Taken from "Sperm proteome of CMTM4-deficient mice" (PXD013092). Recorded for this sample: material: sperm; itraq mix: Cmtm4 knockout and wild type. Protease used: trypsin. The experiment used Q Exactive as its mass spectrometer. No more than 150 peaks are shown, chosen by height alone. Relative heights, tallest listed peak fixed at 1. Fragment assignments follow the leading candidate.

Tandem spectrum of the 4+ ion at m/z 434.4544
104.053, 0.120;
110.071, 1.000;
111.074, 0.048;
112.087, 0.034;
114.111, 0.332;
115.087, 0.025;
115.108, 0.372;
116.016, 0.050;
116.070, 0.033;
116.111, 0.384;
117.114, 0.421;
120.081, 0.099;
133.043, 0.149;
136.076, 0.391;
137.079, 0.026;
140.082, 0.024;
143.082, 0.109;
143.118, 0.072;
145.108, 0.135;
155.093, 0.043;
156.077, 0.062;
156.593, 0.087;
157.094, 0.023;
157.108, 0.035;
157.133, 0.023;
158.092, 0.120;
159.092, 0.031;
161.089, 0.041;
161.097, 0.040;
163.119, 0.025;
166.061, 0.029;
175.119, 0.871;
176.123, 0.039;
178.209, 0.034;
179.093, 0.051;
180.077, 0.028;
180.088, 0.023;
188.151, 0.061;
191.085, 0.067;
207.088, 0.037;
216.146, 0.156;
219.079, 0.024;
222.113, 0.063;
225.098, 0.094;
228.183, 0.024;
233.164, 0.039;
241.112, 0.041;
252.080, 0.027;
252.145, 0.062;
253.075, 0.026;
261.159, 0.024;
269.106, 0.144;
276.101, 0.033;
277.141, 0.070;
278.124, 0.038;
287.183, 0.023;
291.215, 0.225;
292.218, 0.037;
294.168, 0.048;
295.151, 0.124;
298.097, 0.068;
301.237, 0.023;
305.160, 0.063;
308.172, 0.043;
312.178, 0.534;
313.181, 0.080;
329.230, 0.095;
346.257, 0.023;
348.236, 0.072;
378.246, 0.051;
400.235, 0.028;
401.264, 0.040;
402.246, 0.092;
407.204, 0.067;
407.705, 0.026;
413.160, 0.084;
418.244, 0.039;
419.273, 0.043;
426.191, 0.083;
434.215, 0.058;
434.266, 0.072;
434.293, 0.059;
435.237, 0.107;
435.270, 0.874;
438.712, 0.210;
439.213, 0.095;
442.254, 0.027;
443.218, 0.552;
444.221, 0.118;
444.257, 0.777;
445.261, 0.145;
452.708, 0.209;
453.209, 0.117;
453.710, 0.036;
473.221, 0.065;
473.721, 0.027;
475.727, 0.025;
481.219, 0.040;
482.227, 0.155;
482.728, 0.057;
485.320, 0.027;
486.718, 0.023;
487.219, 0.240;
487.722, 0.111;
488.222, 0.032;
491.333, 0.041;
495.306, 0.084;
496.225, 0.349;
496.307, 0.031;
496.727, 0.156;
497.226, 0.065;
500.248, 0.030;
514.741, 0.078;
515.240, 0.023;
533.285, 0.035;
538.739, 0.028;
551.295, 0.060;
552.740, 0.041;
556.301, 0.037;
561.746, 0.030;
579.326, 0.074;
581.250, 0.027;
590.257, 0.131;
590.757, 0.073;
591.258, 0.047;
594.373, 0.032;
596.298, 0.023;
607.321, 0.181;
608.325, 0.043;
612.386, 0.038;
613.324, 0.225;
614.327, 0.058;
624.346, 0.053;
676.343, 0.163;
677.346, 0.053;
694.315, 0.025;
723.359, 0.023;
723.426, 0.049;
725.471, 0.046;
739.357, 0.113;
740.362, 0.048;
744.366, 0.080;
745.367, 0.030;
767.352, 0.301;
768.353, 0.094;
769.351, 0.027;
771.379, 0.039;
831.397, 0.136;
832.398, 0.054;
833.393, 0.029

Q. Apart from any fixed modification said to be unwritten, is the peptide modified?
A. Yes. Modification(s): an iTRAQ 4-plex tag on the N-terminus and carbamidomethylation on C5.

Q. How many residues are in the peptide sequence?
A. 13 residues in total.

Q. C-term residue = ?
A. It is arginine (R).

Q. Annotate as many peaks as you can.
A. 175.119 is y1 | 312.178 is y2 | 156.593 is y2^2 | 443.218 is y3 | 222.113 is y3^2 | 556.301 is y4 | 613.324 is y5 | 744.366 is y6 | 831.397 is y7 | 216.146 is b1 | 329.230 is b2 | 444.257 is b3 | 607.321 is b4 | 767.352 is b5 | 452.708 is b6^2 | 496.225 is b7^2 | 561.746 is b8^2 | 590.257 is b9^2 | 157.108 is y1-18 | 158.092 is y1-17 | 294.168 is y2-18 | 295.151 is y2-17 | 426.191 is y3-17 | 596.298 is y5-17 | 475.727 is y8-18^2 | 487.219 is b7-18^2 | 552.740 is b8-18^2 | 581.250 is b9-18^2 | 188.151 is a1 | 301.237 is a2 | 579.326 is a4 | 739.357 is a5 | 191.085 is internal SM-28 | 207.088 is internal HS-18 | 219.079 is internal SM | 225.098 is internal HS | 241.112 is internal MH-28 | 269.106 is internal MH | 276.101 is internal SMG | 298.097 is internal C[Carbamidomethyl]H | 413.160 is internal HSMG | 439.213 is internal GIMH | 104.053 is imm(M) | 110.071 is imm(H) | 112.087 is imm(R-17) | 133.043 is imm(C(cam)) | 136.076 is imm(Y) | 145.108 is cleaved tag | 114.111 is tag reporter | 115.108 is tag reporter | 116.111 is tag reporter | 117.114 is tag reporter | 111.074 is imm(H)+i | 137.079 is imm(Y)+i | 157.094 is y2^2+i | 176.123 is y1+i | 313.181 is y2+i | 444.221 is y3+i | 445.261 is b3+i | 453.209 is b6^2+i | 453.710 is b6^2+2i | 487.722 is b7-18^2+i | 488.222 is b7-18^2+2i | 496.727 is b7^2+i | 497.226 is b7^2+2i | 590.757 is b9^2+i | 591.258 is b9^2+2i | 608.325 is b4+i | 614.327 is y5+i | 740.362 is a5+i | 745.367 is y6+i | 768.353 is b5+i | 769.351 is b5+2i | 832.398 is y7+i

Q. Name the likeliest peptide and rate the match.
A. [iTRAQ4plex]-ALDYC[Carbamidomethyl]HSMGIMHR
Estimated probability: 99%

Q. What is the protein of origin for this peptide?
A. Casein kinase II subunit alpha (Csnk2a1, Q60737), residues 143 to 155.